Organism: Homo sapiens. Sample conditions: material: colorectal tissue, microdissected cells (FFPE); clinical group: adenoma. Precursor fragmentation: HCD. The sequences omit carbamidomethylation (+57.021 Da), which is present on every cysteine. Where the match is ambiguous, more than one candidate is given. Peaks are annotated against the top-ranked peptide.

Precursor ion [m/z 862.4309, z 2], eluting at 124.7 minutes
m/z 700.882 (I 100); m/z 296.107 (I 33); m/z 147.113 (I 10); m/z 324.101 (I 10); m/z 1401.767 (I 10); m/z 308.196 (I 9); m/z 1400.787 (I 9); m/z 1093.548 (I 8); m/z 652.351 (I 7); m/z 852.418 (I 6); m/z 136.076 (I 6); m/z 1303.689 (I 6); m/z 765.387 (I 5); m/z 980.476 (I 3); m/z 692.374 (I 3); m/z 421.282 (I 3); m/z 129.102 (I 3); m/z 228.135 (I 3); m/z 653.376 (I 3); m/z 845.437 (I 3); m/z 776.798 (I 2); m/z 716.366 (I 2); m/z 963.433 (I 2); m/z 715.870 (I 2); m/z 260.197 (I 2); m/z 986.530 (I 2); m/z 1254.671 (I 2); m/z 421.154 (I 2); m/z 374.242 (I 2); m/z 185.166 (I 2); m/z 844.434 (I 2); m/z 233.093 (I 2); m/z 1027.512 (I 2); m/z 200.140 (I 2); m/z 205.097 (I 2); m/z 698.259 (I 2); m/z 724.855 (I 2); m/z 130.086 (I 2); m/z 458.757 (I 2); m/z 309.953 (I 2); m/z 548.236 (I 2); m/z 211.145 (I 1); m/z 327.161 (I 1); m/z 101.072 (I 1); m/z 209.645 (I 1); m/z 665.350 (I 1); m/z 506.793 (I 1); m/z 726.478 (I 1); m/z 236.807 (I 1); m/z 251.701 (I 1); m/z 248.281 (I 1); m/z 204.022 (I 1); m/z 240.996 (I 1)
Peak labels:
y1+ 147.113
y2+ 260.197
y3+ 374.242
y7+ 765.387
y8+ 852.418
y9+ 980.476
y12+ 1303.689
y12++ 652.351
y13++ 700.882
b2+ 324.101
b3+ 421.154
y1-H2O+ 129.102
y1-NH3+ 130.086
y13-NH3++ 692.374
a2+ 296.107
internal NL-CO 200.140
internal PI 211.145
internal NL 228.135
internal PPI 308.196
internal PPII 421.282
Q immonium 101.072
Y immonium 136.076
Top candidate: CYPPIIQSGGNYNLK (0.99)
Chemical formula: C77H118N20O23S
Explained intensity: 75%
Source protein: FACT complex subunit SPT16 (SUPT16H, Q9Y5B9)
Residues: 242-256
Species: Homo sapiens